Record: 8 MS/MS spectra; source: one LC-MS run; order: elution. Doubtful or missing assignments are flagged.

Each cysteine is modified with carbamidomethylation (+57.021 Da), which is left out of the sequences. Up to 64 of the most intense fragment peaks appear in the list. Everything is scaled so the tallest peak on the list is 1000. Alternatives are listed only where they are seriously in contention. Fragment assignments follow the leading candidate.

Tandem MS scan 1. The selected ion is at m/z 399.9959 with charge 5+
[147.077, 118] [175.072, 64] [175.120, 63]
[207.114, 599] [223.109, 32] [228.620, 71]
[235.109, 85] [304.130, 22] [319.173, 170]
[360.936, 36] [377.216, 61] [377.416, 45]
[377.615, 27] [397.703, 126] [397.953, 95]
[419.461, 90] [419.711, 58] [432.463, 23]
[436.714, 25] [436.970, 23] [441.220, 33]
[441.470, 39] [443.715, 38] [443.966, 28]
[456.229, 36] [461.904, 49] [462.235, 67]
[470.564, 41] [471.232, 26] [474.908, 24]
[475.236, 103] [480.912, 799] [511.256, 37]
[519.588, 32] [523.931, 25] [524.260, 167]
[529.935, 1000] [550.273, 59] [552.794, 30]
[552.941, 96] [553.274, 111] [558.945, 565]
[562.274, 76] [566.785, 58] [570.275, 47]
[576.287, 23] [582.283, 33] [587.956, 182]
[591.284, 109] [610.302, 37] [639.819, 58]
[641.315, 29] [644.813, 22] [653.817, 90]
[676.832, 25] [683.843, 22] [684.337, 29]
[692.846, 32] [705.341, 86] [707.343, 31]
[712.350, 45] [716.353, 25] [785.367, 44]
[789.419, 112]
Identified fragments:
| m/z | ion |
|---|---|
| 175.120 | y1 +R |
| 319.173 | y3 +GS |
| 456.229 | y4 +H |
| 228.620 | y4^2+ |
| 570.275 | y6 +GG |
| 641.315 | y7 +A |
| 785.367 | y9 +GS |
| 461.904 | y15^3+ |
| 480.912 | y16^3+ +G |
| 529.935 | y17^3+ +F |
| 558.945 | y18^3+ +S |
| 587.956 | y19^3+ +S |
| 235.109 | b2 +AY |
| 462.235 | y10-H2O^2+ |
| 683.843 | y15-NH3^2+ |
| 712.350 | y16-NH3^2+ |
| 304.130 | b3-H2O |
| 207.114 | a2 |
| 147.077 | SS-CO internal |
| 175.072 | SS internal |
Best candidate: AYSSFGGGR[+28.0313]GSRGSAGGHGSR (weak); alternatively AYSSFGGGRGSR[+28.0313]GSAGGHGSR (very weak)
The peaks do not settle the modification site.

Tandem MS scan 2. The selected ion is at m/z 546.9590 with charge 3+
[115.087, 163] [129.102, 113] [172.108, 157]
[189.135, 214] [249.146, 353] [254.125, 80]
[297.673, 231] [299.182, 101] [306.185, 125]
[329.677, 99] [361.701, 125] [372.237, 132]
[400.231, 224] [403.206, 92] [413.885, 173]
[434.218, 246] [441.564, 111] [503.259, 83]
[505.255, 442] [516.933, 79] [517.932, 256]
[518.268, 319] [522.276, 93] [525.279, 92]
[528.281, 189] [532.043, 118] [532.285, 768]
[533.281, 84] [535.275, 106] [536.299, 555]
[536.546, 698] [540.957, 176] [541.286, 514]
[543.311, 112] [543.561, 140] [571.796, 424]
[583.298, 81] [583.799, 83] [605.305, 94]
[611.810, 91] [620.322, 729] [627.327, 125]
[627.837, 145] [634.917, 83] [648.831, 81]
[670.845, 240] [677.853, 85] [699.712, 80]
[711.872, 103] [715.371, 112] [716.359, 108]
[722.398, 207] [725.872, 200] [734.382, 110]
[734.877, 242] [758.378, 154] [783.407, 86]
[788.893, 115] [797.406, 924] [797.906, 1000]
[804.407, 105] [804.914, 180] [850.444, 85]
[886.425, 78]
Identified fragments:
| m/z | ion |
|---|---|
| 571.796 | y11^2+ |
| 620.322 | y12^2+ +P |
| 670.845 | y13^2+ +T |
| 299.182 | b3 +GGR[+28.0313] |
| 400.231 | b4 +T |
| 249.146 | b5^2+ +P |
| 297.673 | b6^2+ +P |
| 722.398 | b7 +Q |
| 361.701 | b7^2+ |
| 850.444 | b8 +Q |
| 329.677 | y6-NH3^2+ |
| 715.371 | y7-NH3 |
| 611.810 | y12-NH3^2+ |
| 372.237 | a4 |
| 540.957 | prec-H2O^3+ |
| 541.286 | prec-NH3^3+ |
Best candidate: GGR[+28.0313]TPPQQGGR[+28.0313]AGMGR (very weak)

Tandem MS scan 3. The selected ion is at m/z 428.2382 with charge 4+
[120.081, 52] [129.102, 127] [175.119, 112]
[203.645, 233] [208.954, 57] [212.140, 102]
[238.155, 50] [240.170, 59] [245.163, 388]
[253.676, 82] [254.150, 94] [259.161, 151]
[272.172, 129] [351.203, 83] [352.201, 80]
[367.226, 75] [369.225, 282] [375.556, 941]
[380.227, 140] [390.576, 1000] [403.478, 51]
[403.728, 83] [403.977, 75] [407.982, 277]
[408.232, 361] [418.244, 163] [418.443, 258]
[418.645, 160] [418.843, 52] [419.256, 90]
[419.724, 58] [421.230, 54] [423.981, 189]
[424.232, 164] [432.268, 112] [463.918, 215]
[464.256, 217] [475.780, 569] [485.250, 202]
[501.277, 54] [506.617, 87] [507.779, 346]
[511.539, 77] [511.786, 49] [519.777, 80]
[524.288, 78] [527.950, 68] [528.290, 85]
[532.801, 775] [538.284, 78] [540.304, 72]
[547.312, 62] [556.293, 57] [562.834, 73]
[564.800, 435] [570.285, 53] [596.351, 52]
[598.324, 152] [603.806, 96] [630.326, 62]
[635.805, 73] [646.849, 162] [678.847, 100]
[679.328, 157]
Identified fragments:
| m/z | ion |
|---|---|
| 175.119 | y1 +R |
| 272.172 | y2 +P |
| 369.225 | y3 +P |
| 596.351 | y6 +GGL |
| 507.779 | y9^2+ +SM[+15.9949]R[+28.0313] |
| 564.800 | y10^2+ +N |
| 630.326 | y11^2+ +M |
| 678.847 | y12^2+ +P |
| 485.250 | y13^3+ +P |
| 527.950 | y14^3+ +K |
| 129.102 | b2^2+ +KK |
| 352.201 | y3-NH3 |
| 475.780 | y9-CH4SO^2+ |
| 532.801 | y10-CH4SO^2+ |
| 556.293 | y10-NH3^2+ |
| 598.324 | y11-CH4SO^2+ |
| 646.849 | y12-CH4SO^2+ |
| 240.170 | b2-NH3 |
| 423.981 | prec-NH3^4+ |
| 424.232 | prec-NH3^4+ 13C |
Best candidate: KKPPMNSM[+15.9949]R[+28.0313]GGLPPR (strong)
PTMs: oxidation on M8 and dimethylation on R9 | Elemental formula: C73H128N24O19S2

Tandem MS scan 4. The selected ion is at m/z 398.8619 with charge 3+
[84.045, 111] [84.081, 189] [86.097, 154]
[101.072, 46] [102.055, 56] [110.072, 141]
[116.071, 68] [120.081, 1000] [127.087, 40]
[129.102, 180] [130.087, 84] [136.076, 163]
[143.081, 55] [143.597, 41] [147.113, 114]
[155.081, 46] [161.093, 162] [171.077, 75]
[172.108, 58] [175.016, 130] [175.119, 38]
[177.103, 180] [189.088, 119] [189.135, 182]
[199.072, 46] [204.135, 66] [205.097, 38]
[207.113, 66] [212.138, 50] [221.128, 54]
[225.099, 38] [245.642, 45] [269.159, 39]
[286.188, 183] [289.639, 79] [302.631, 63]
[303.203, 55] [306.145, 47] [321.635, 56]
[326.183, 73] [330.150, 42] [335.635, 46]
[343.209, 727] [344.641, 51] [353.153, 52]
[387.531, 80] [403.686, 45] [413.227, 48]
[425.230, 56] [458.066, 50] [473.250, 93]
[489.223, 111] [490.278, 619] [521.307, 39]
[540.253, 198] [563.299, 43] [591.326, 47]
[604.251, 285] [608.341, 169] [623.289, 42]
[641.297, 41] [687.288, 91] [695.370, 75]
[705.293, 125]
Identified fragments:
| m/z | ion |
|---|---|
| 189.135 | y1 +R[+14.0157] |
| 286.188 | y2 +P |
| 143.597 | y2^2+ |
| 343.209 | y3 +G |
| 172.108 | y3^2+ |
| 490.278 | y4 +F |
| 245.642 | y4^2+ |
| 591.326 | y5 +T |
| 489.223 | b4 |
| 604.251 | b5 +D |
| 302.631 | b5^2+ |
| 705.293 | b6 +T |
| 353.153 | b6^2+ |
| 269.159 | y2-NH3 |
| 326.183 | y3-NH3 |
| 473.250 | y4-NH3 |
| 540.253 | b5-CH4SO |
| 641.297 | b6-CH4SO |
| 687.288 | b6-H2O |
| 344.641 | b6-NH3^2+ |
| 127.087 | GP-CO internal |
| 155.081 | GP internal |
| 177.103 | FG-CO internal |
| 205.097 | FG internal |
| 306.145 | TFG internal |
| 120.081 | imm(F) |
Best candidate: M[+15.9949]R[+14.0157]GNDTFGPR[+14.0157] (strong)
PTMs: oxidation on M1, methylation on R2 and methylation on R10 | Elemental formula: C49H79N17O16S

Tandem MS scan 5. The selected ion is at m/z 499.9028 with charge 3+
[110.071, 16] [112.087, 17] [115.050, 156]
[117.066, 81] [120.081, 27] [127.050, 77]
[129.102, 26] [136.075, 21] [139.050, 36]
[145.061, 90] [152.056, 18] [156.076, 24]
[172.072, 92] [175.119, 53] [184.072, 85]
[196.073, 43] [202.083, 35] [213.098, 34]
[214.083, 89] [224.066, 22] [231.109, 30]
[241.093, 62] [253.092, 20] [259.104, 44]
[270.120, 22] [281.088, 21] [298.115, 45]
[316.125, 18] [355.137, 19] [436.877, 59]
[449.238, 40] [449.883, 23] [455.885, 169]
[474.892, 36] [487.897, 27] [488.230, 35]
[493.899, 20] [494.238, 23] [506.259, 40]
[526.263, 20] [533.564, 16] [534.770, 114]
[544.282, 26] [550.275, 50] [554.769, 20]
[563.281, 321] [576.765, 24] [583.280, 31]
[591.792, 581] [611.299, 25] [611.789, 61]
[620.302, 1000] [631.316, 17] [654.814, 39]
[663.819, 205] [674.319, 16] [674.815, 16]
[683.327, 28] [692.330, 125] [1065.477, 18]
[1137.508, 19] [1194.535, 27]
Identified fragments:
| m/z | ion |
|---|---|
| 175.119 | y1 +R |
| 550.275 | y5 |
| 449.238 | y7^2+ +YR[+28.0313] |
| 506.259 | y8^2+ +N |
| 534.770 | y9^2+ +G |
| 563.281 | y10^2+ +G |
| 591.792 | y11^2+ +G |
| 620.302 | y12^2+ +G |
| 663.819 | y13^2+ +S |
| 692.330 | y14^2+ +G |
| 115.050 | b2 +GG |
| 172.072 | b3 +G |
| 259.104 | b4 +S |
| 316.125 | b5 +G |
| 554.769 | y10-NH3^2+ |
| 583.280 | y11-NH3^2+ |
| 611.789 | y12-NH3^2+ |
| 654.814 | y13-H2O^2+ |
| 683.327 | y14-H2O^2+ |
| 241.093 | b4-H2O |
| 298.115 | b5-H2O |
| 355.137 | b6-H2O |
| 231.109 | a4 |
| 493.899 | prec-H2O^3+ |
| 117.066 | GS-CO internal |
| 127.050 | GS-H2O internal |
| 145.061 | GS internal |
| 184.072 | GGS-H2O internal |
| 202.083 | GGS internal |
| 112.087 | imm(R-NH3) |
| 120.081 | imm(F) |
| 136.075 | imm(Y) |
| 494.238 | prec-H2O^3+ 13C |
Best candidate: GGGSGGGGNYR[+28.0313]GGFNR (strong)
PTMs: dimethylation on R11 | Elemental formula: C61H92N24O21

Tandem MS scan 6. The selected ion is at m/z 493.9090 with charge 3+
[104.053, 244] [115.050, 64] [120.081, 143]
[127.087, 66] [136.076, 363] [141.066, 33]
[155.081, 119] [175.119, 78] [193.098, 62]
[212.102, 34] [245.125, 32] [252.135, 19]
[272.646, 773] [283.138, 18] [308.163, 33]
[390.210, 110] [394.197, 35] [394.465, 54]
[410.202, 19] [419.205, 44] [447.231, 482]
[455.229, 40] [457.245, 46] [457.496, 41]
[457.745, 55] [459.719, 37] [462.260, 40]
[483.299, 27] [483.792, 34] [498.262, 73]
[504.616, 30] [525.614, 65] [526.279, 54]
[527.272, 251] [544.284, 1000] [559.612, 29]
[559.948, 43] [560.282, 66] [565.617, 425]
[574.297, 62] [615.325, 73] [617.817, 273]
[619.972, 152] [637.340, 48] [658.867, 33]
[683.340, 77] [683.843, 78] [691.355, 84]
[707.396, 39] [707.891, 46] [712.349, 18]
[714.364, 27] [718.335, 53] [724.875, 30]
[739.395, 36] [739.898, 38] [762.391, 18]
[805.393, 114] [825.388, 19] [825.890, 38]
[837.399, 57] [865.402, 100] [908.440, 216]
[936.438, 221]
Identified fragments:
| m/z | ion |
|---|---|
| 175.119 | y1 +R |
| 390.210 | y4 +GAS |
| 447.231 | y5 +G |
| 544.284 | y6 +P |
| 272.646 | y6^2+ |
| 615.325 | y7 +A |
| 308.163 | y7^2+ |
| 762.391 | y8 +F |
| 574.297 | y12^2+ |
| 617.817 | y13^2+ +S |
| 683.340 | y14^2+ +M |
| 115.050 | b2 +GG |
| 718.335 | b8 |
| 865.402 | b9 +F |
| 936.438 | b10 +A |
| 245.125 | y2-NH3 |
| 526.279 | y6-H2O |
| 459.719 | b10-H2O^2+ |
| 837.399 | a9 |
| 908.440 | a10 |
| 127.087 | PG-CO internal |
| 155.081 | PG internal |
| 212.102 | PGG internal |
| 104.053 | imm(M) |
| 120.081 | imm(F) |
| 683.843 | y14^2+ 13C |
Best candidate: GGMSGR[+28.0313]GSFAPGGASR (strong)
PTMs: dimethylation on R6 | Elemental formula: C60H98N22O20S

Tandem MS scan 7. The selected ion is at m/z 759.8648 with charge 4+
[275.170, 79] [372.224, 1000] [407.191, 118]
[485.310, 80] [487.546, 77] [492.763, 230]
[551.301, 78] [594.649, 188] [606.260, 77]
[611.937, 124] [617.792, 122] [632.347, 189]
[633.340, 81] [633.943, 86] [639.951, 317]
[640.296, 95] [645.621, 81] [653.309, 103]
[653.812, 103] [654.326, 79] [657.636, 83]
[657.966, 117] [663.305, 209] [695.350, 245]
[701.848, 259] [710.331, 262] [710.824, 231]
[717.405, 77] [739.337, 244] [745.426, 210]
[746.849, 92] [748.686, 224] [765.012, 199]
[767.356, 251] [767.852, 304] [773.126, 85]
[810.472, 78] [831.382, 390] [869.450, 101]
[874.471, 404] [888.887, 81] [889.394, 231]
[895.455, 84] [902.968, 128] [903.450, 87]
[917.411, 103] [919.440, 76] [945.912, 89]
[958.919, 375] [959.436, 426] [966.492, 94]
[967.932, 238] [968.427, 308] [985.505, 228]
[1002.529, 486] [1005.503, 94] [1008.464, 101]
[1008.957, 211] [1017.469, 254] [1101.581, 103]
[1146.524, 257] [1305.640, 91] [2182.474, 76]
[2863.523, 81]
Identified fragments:
| m/z | ion |
|---|---|
| 275.170 | y3 +AGK |
| 372.224 | y4 +P |
| 485.310 | y5 +I |
| 632.347 | y6 +M[+15.9949] |
| 745.426 | y7 +I |
| 874.471 | y8 +E |
| 1002.529 | y9 +Q |
| 1101.581 | y10 +V |
| 551.301 | y10^2+ |
| 889.394 | b18^2+ |
| 968.427 | b20^2+ +GT |
| 1146.524 | b23^2+ +VQE |
| 810.472 | y8-CH4SO |
| 985.505 | y9-NH3 |
| 492.763 | y9-H2O^2+ |
| 959.436 | b20-H2O^2+ |
| 1008.957 | b21-H2O^2+ |
Best candidate: GRGGPP[+15.9949]GQFHDNANGGQNGTVQEIM[+15.9949]IPAGK (very weak)

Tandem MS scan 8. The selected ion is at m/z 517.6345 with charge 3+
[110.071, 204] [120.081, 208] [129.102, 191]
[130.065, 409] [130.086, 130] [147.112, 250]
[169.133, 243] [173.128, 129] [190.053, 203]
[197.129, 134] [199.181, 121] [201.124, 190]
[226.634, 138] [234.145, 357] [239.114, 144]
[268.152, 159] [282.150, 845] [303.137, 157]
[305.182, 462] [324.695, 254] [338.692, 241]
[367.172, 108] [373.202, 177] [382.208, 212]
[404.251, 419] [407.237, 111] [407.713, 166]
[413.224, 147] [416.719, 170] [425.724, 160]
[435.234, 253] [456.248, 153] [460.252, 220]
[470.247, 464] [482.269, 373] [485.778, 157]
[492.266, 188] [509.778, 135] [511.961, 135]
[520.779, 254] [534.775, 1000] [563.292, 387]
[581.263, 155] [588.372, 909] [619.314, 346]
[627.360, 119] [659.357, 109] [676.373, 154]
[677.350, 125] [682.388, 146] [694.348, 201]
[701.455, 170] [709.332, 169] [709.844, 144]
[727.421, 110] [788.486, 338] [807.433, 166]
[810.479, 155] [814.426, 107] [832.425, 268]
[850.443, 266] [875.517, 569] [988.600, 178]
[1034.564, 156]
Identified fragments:
| m/z | ion |
|---|---|
| 147.112 | y1 +K |
| 234.145 | y2 +S |
| 305.182 | y3 +A |
| 404.251 | y4 +V |
| 588.372 | y6 +AL |
| 701.455 | y7 +L |
| 788.486 | y8 +S |
| 875.517 | y9 +S |
| 988.600 | y10 +L |
| 627.360 | y12^2+ +HQ |
| 727.421 | y14^2+ +VT |
| 197.129 | b2 +PV |
| 435.234 | b4 +TH |
| 563.292 | b5 +Q |
| 282.150 | b5^2+ |
| 676.373 | b6 +L |
| 338.692 | b6^2+ |
| 382.208 | b7^2+ +S |
| 850.443 | b8 +S |
| 425.724 | b8^2+ |
| 482.269 | b9^2+ +L |
| 1034.564 | b10 +A |
| 129.102 | y1-H2O |
| 130.086 | y1-NH3 |
| 659.357 | b6-NH3 |
| 373.202 | b7-H2O^2+ |
| 832.425 | b8-H2O |
| 416.719 | b8-H2O^2+ |
| 169.133 | a2 |
| 407.237 | a4 |
| 511.961 | prec-NH3^3+ |
| 173.128 | VT-CO internal |
| 201.124 | VT internal |
| 239.114 | TH internal |
| 367.172 | THQ internal |
| 110.071 | imm(H) |
Best candidate: PVTHQLSSLALVASK (very strong)
PTMs: none | Elemental formula: C69H119N19O21

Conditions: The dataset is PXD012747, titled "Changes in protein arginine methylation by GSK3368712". Sampled organism(s): Homo sapiens. Urea lysis, reduction, alkylation, trypsin digestion, C18 desalting; immunoaffinity enrichment (MethylScan) with mono-methyl, asymmetric and symmetric dimethyl arginine motif antibodies; STAGE tip cleanup, secondary trypsin digest; label-free LC-MS/MS on Orbitrap Fusion Lumos. The digesting enzyme was trypsin. Fragmentation method: HCD.